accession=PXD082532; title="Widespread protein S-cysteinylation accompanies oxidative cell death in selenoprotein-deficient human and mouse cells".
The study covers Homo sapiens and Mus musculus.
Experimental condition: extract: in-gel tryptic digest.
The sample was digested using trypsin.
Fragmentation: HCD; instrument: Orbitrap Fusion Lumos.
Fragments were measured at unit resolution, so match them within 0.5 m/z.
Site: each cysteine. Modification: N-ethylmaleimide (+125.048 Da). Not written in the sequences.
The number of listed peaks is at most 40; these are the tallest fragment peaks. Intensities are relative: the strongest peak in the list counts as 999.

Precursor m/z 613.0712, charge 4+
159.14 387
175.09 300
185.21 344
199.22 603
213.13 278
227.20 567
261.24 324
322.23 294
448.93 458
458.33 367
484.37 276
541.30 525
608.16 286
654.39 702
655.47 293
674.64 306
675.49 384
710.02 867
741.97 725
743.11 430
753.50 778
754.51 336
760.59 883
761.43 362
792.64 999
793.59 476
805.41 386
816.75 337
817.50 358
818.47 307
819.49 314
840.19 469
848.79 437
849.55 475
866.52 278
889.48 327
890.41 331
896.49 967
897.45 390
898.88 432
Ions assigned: no ion series assigned
Leading candidate: none found